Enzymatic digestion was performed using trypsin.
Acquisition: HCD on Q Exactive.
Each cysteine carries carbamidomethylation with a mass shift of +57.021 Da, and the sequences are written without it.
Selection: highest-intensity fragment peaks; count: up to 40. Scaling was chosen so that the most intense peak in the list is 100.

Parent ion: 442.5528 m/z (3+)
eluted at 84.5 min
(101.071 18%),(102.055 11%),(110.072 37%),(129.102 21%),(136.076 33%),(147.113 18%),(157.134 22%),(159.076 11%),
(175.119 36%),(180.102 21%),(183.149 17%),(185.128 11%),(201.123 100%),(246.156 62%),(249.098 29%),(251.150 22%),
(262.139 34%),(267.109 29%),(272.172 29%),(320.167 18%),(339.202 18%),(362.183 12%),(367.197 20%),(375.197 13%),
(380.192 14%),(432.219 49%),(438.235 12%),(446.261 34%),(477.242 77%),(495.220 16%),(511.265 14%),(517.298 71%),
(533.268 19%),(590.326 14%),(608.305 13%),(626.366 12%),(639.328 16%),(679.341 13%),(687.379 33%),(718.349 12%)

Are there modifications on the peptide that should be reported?
No reportable modification.

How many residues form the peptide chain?
Length: 12 residues.

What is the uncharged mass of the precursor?
Using (m/z − 1.00728) × 3, the mass is 1324.637 Da.

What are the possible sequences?
DIEHLANTGEAR
Confidence in the match: 99%

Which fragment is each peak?
175.119: y1, 246.156: y2, 375.197: y3, 432.219: y4, 533.268: y5, 718.349: y7, 495.220: b4, 608.305: b5, 679.341: b6, 201.123: a2, 362.183: internal-IEH-H2O, 380.192: internal-IEH, 102.055: immonium E, 110.072: immonium H
Another precursor seems to contribute: IM[Oxidation]IHQPLGGTSR/3 at m/z 442.57, with 477.242: y5, 590.326: y6, 639.328: b5, 687.379: y7